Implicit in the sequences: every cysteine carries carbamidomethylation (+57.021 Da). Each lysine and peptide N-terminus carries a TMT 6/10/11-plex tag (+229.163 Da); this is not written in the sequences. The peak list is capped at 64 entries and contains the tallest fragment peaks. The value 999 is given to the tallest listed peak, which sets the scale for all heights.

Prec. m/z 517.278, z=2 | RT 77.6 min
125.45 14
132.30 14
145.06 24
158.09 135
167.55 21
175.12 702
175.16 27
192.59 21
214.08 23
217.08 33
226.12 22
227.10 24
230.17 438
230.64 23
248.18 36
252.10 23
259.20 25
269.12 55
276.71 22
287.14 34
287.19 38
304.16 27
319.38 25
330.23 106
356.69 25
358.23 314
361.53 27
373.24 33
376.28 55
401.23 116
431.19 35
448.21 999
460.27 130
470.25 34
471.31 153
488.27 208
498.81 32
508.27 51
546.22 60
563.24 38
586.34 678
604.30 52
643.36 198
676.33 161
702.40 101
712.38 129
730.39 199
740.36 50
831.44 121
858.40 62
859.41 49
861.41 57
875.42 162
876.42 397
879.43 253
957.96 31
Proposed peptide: QLDGSER
Est. probability: 99%
Not ruled out: none
Modified residues: only the fixed ones; Monoisotopic mass: 1032.5403 Da; Intensity explained: 67%; Backbone bonds with an ion: 6 of 6; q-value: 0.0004; Protein: Ubiquitin-protein ligase E3C (UBE3C, Q15386); Precursor neutral mass: 1032.541 Da; Order not shown by the fragments: none
Peaks accounted for:
ion	m/z
int GS	145.06
y1-NH3	158.09
y1	175.12
int SE	217.08
whole tag	230.17
y2-NH3	287.14
y2	304.16
a1	330.23
b1	358.23
y4-NH3	431.19
y4	448.21
b2	471.31
precursor-H2O^2	508.27
y5-NH3	546.22
y5	563.24
b3	586.34
b4	643.36
y6	676.33
a5	702.40
b5-H2O	712.38
b5	730.39

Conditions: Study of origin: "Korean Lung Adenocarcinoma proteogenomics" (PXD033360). The sample derives from Homo sapiens. Sample conditions: material: lung tissue; clinical group: never-smoker lung adenocarcinoma without EGFR or ALK alteration; extract: tryptic peptides, high-pH reversed-phase fraction, global proteome; fraction: 16. Enzyme: trypsin. Fragmentation by HCD; spectra measured on Q Exactive.